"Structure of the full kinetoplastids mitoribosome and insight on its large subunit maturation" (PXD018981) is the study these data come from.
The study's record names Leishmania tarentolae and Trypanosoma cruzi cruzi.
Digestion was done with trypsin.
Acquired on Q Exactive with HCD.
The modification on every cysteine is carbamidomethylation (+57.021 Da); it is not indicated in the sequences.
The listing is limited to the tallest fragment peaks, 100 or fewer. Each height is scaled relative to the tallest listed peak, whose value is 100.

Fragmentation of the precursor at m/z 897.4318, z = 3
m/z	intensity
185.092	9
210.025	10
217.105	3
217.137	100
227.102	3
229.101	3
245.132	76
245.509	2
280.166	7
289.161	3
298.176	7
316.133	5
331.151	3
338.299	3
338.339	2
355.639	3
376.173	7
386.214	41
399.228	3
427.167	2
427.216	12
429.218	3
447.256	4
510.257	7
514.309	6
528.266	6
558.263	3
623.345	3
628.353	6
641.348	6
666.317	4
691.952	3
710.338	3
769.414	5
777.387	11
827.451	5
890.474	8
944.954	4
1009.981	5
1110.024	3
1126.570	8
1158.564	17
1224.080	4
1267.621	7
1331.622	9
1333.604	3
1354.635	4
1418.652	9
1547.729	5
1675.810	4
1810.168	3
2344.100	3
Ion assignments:
ion	m/z
int(PS)	185.092
a2	217.137
int(PE)	227.102
int(MP)	229.101
b2	245.132
int(PSL-H2O)	280.166
y3	289.161
int(PSL)	298.176
int(MPS)	316.133
b3	376.173
y4	386.214
int(PSLE)	427.216
int(IMPS)	429.218
y5	514.309
int(PSLET)	528.266
y6	628.353
int(PSLETL)	641.348
y12^2	666.317
y8	827.451
y17^2	944.954
b10-H2O	1126.570
y12-CH4SO	1267.621
y12	1331.622
y13	1418.652
Peptide: MIMPSLETLQQSPEMM[Oxidation]AQNKPGGR [55%]; else MIMPSLETLQQSPEM[Oxidation]MAQNKPGGR [35%]
The peaks do not settle the modification site.
From protein: Uncharacterized protein (LtaPh_3535400, A0A640KU25) | Protein positions: 377-400 | Precursor neutral mass: 2689.274 Da